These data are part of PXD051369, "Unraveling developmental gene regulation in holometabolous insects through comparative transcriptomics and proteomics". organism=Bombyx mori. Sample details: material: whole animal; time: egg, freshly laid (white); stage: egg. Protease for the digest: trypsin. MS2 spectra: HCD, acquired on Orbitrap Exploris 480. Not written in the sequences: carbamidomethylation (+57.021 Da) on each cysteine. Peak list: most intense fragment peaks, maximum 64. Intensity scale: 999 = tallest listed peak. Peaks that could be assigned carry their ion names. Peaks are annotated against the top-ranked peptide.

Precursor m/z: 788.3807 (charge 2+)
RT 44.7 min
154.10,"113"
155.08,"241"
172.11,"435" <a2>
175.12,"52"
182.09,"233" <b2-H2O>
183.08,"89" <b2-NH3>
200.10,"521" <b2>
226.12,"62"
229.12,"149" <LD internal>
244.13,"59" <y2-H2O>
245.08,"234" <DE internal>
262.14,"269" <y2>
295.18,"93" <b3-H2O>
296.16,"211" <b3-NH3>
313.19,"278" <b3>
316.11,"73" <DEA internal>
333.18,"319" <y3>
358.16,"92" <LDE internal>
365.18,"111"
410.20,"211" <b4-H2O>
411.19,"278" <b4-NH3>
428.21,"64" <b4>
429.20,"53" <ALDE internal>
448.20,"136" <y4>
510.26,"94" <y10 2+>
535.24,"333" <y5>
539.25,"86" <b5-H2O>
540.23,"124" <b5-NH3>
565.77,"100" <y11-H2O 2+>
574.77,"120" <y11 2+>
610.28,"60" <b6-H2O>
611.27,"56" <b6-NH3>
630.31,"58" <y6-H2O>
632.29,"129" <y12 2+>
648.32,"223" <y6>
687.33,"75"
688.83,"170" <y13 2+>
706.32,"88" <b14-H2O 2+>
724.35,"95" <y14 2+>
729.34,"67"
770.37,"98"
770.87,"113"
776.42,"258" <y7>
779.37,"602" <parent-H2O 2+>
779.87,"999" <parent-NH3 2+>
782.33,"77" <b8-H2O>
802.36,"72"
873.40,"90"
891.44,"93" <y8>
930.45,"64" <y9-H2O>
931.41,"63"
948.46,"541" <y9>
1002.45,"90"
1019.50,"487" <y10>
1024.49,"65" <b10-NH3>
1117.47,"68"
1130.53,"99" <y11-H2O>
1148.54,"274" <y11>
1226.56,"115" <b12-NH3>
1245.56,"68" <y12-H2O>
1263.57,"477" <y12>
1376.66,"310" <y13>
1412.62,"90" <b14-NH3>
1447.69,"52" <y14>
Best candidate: QALDEAGDKLSDADK
Posterior probability: 99%
Formula: C64H106N18O28; Calculated monoisotopic mass: 1574.7424 Da; Error: +2.8 ppm; Intensity explained: 89%; Bond coverage: 13 of 14; Measured neutral mass: 1574.747 Da; Order not shown by the fragments: D14-K15